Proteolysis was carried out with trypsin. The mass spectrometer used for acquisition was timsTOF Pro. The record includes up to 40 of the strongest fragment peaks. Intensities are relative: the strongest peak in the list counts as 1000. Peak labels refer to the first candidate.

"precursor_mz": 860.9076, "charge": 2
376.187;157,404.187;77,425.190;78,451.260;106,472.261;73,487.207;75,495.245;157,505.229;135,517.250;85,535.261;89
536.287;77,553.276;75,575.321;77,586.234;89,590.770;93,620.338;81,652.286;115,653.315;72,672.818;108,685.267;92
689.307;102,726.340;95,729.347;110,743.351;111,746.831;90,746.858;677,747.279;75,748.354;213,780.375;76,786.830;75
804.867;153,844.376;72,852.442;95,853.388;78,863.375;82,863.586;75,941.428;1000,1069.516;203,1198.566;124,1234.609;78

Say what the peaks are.
* 376.19 = b3
* 451.26 = y3
* 505.23 = b4-H2O
* 535.26 = y8^2
* 590.77 = y9-H2O^2
* 652.29 = b5
* 729.35 = y5
* 746.86 = y11^2
* 780.38 = b6
* 844.38 = y6
* 941.43 = y7
* 1069.52 = y8
* 1198.57 = y9

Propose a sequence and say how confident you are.
- LDFFEKPDYDYLR (prob. 99%)

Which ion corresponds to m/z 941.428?
The peak at m/z 941.428 is y7: the last 7 residues (PDYDYLR), charge 1+.

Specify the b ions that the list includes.
b3, b5 and b6.

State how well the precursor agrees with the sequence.
The computed m/z is 860.9145; the error is therefore -8.0 ppm.

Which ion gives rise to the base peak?
m/z 941.428 is labelled y7, which refers to the last 7 residues (PDYDYLR), charge 1+.